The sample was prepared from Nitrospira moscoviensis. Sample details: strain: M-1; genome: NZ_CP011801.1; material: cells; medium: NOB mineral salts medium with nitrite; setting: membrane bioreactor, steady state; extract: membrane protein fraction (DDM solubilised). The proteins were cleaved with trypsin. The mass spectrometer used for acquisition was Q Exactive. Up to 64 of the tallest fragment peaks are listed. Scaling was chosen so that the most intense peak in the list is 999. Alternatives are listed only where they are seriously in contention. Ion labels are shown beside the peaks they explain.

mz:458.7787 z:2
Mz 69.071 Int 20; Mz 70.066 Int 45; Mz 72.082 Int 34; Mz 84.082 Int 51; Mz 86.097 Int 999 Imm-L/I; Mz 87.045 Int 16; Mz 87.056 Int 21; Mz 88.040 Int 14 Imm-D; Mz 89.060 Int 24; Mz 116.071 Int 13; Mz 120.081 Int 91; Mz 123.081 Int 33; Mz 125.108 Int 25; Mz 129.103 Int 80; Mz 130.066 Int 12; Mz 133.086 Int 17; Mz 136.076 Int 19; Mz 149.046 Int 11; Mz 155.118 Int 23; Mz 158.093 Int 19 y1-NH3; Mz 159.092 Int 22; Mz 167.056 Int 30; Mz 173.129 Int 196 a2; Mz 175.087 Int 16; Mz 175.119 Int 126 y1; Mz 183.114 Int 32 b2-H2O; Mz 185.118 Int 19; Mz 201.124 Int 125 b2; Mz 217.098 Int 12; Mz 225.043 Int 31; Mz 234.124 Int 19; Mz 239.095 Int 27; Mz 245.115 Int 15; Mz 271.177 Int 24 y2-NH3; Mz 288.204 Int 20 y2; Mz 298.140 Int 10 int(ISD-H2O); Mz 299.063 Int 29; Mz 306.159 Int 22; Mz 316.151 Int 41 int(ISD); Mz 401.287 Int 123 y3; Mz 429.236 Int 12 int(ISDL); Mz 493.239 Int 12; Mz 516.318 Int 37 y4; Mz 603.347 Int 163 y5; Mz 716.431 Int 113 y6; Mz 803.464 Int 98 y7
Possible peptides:
* LSISDLLR (99%)
Chemical formula: C40H73N11O13; Calculated monoisotopic mass: 915.5389 Da; Mass error: +4.3 ppm; Matched intensity: 73%